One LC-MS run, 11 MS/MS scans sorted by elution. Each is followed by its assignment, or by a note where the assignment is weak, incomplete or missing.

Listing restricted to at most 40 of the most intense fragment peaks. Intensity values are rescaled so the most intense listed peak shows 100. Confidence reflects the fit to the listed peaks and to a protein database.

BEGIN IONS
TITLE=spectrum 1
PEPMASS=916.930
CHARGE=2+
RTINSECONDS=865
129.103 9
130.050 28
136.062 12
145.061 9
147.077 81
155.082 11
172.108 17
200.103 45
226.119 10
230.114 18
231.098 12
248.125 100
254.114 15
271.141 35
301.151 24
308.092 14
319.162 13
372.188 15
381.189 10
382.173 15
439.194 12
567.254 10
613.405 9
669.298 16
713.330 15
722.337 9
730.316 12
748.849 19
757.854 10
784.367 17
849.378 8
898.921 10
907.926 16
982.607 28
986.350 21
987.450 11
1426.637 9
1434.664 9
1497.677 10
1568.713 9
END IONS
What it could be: {"QAAQGQYVHTGSSGAAATQ": "90%"}
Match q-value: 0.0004
Fragment ions:
* 130.050 = y1-NH3
* 145.061 = internal GS
* 147.077 = y1
* 172.108 = a2
* 200.103 = b2
* 230.114 = y2-H2O
* 231.098 = y2-NH3
* 248.125 = y2
* 254.114 = b3-NH3
* 271.141 = b3
* 301.151 = y3-H2O
* 319.162 = y3
* 372.188 = y4-H2O
* 381.189 = b4-H2O
* 382.173 = b4-NH3
* 439.194 = b5-NH3
* 567.254 = b6-NH3
* 713.330 = b15-H2O++
* 722.337 = b15++
* 730.316 = b7-NH3
* 748.849 = b16-H2O++
* 757.854 = b16++
* 784.367 = b17-H2O++
* 907.926 = precursor-H2O++
* 987.450 = y11
* 1426.637 = b15-NH3
* 1434.664 = y15
* 1497.677 = b16-NH3
* 1568.713 = b17-NH3

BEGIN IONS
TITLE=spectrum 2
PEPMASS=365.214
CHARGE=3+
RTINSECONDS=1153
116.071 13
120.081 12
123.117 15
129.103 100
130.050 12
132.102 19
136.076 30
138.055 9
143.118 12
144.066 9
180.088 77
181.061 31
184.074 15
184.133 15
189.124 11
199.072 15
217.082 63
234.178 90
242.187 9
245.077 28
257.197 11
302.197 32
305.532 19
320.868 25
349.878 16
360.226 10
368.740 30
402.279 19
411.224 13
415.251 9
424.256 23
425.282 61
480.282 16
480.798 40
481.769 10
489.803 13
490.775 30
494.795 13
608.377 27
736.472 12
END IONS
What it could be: {"DELKKKYGI": "99%"}
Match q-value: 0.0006
Fragment ions:
* 132.102 = y1
* 136.076 = Imm-Y
* 189.124 = y2
* 217.082 = a2
* 245.077 = b2
* 360.226 = y6-NH3++
* 368.740 = y6++
* 425.282 = y7++
* 480.282 = y4
* 480.798 = y8-H2O++
* 481.769 = b8++
* 489.803 = y8++
* 608.377 = y5
* 736.472 = y6

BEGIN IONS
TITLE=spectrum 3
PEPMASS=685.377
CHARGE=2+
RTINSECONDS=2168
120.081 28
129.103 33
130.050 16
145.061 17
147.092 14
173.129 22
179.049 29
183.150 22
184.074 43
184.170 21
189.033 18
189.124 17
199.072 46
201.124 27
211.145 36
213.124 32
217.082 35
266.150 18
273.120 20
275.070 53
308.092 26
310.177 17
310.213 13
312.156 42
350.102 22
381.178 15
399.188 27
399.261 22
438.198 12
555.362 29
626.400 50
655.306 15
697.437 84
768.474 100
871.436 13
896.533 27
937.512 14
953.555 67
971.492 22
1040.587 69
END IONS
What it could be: {"ESLSGQAAARPLVA": "99%"}
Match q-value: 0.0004
Fragment ions:
* 145.061 = internal SG
* 173.129 = internal SL-CO
* 183.150 = internal PL-CO
* 189.124 = y2
* 199.072 = b2-H2O
* 201.124 = internal SL
* 211.145 = internal PL
* 217.082 = b2
* 273.120 = internal SGQ
* 310.213 = internal PLV
* 312.156 = b3-H2O
* 399.188 = b4-H2O
* 399.261 = y4
* 555.362 = y5
* 626.400 = y6
* 655.306 = b7-H2O
* 697.437 = y7
* 768.474 = y8
* 896.533 = y9
* 953.555 = y10
* 971.492 = b10
* 1040.587 = y11

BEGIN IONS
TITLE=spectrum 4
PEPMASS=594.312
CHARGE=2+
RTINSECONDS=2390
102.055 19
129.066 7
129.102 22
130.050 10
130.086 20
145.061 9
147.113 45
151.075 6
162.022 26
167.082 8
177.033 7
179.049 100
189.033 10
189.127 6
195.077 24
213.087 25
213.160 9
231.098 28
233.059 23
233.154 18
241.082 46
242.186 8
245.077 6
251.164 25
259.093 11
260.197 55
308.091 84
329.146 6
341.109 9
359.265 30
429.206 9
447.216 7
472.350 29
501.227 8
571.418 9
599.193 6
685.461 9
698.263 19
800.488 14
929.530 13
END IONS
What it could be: {"EEEDNVLVLK": "99%"}
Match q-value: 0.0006
Fragment ions:
* 102.055 = a1
* 129.102 = y1-H2O
* 130.086 = y1-NH3
* 147.113 = y1
* 213.160 = internal VL
* 231.098 = a2
* 241.082 = b2-H2O
* 242.186 = y2-H2O
* 245.077 = internal ED
* 259.093 = b2
* 260.197 = y2
* 329.146 = internal DNV
* 359.265 = y3
* 472.350 = y4
* 571.418 = y5
* 599.193 = b5-H2O
* 685.461 = y6
* 698.263 = b6-H2O
* 800.488 = y7
* 929.530 = y8

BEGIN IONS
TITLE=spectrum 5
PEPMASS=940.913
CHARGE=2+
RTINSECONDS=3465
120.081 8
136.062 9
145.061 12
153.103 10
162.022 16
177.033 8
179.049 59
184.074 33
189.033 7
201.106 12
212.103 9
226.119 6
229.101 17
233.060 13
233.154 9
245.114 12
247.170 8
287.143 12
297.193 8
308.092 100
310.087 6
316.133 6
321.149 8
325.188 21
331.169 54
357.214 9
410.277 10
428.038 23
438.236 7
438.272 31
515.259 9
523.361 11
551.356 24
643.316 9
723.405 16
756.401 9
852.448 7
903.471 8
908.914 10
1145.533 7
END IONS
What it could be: {"PMSQEEM[+15.9949]EFIQRGGPE": "90%"}
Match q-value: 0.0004
Fragment ions:
* 120.081 = Imm-F
* 201.106 = a2
* 229.101 = b2
* 245.114 = y2
* 316.133 = b3
* 515.259 = y5
* 643.316 = y6
* 756.401 = y7
* 903.471 = y8
* 908.914 = precursor-CH4SO++

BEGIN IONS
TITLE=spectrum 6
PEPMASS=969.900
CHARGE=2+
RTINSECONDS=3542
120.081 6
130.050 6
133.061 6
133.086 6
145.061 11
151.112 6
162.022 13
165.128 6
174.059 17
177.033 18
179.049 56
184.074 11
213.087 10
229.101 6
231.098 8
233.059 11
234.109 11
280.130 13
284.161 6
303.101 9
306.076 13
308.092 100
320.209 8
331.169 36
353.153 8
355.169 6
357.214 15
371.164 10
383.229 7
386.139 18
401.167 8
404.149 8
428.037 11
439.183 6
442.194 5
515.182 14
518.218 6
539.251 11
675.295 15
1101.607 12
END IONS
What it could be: {"[+42.0106]-METEQPEETFPNTETN": "90%"}
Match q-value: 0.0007
Fragment ions:
* 120.081 = Imm-F
* 133.061 = y1
* 174.059 = b1
* 234.109 = y2
* 303.101 = b2
* 386.139 = b3-H2O
* 404.149 = b3
* 515.182 = b4-H2O
* 675.295 = y6

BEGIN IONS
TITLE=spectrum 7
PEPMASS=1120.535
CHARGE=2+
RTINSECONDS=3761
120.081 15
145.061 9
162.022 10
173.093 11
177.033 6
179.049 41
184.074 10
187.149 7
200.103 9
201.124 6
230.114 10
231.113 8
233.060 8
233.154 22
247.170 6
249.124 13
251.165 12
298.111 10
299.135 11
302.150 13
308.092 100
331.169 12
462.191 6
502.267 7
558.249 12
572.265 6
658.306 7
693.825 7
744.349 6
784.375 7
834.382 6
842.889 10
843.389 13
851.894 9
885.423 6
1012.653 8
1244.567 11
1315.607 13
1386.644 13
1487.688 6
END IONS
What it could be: {"AQGQYVHTGSSGAAATQSLFTAS": "90%"}
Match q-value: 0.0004
Fragment ions:
* 120.081 = Imm-F
* 200.103 = b2
* 658.306 = b14++
* 693.825 = b15++
* 744.349 = b16++
* 784.375 = b7
* 842.889 = b18-H2O++
* 843.389 = b18-H2O++ 13C
* 851.894 = b18++
* 885.423 = b8
* 1244.567 = b13
* 1315.607 = b14
* 1386.644 = b15
* 1487.688 = b16

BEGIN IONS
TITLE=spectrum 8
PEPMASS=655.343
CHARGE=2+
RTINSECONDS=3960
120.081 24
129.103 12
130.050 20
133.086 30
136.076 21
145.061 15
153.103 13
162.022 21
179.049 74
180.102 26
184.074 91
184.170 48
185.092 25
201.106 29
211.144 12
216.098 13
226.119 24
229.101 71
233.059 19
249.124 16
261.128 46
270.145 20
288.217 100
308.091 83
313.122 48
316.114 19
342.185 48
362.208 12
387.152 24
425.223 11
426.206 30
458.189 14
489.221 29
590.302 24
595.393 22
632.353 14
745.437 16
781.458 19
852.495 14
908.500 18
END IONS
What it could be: {"[+42.0106]-SADAAAGEPLPRL": "90%"}
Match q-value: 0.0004
Fragment ions:
* 130.050 = b1
* 316.114 = b3
* 387.152 = b4
* 458.189 = b5
* 595.393 = y5
* 781.458 = y7
* 852.495 = y8

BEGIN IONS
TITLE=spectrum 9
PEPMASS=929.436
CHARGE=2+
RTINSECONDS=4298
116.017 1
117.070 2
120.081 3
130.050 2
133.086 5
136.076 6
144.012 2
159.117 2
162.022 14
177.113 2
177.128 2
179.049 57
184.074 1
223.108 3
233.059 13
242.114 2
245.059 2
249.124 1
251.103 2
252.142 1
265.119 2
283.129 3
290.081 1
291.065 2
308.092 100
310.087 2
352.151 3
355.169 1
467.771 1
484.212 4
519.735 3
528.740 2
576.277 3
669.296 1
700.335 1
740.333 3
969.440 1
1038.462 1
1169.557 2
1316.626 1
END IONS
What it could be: {"HTGSSGAAATQSLFTASYT": "90%"}
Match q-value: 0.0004
Fragment ions:
* 120.081 = Imm-F
* 136.076 = Imm-Y
* 265.119 = y2-H2O
* 283.129 = y2
* 352.151 = y3-H2O
* 519.735 = b12-H2O++
* 528.740 = b12++
* 576.277 = b13-H2O++
* 669.296 = b8
* 700.335 = b15-H2O++
* 740.333 = b9
* 969.440 = b11
* 1038.462 = b12-H2O
* 1169.557 = b13
* 1316.626 = b14

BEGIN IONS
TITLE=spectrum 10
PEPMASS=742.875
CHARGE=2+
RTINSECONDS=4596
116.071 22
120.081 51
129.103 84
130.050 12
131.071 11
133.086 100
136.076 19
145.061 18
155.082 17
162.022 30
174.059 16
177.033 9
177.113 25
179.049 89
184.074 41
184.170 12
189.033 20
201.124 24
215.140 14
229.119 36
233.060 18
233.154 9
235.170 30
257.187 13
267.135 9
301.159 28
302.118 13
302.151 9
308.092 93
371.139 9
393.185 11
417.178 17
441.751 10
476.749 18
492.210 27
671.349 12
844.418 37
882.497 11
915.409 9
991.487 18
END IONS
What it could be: {"KEAQIWIDSTFF": "60%"}
Fragment ions:
* 120.081 = Imm-F
* 915.409 = y7

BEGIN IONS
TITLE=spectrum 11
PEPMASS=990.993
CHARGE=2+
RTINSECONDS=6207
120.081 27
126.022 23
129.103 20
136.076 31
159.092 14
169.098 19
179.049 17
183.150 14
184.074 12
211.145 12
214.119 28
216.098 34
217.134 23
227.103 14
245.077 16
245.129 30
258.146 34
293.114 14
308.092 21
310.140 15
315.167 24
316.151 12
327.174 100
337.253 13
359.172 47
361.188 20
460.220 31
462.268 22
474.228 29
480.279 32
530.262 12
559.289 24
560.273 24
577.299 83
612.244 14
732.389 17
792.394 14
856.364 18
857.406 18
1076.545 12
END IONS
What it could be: {"VNFFSSLM[+15.9949]NLEEKPAPAA": "60%"}
Fragment ions:
* 120.081 = Imm-F
* 214.119 = b2
* 258.146 = y3
* 361.188 = b3

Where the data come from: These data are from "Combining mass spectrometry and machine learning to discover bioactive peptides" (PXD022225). The sample derives from Mus musculus. Enzyme: none (no digestion step). The fragmentation method was HCD.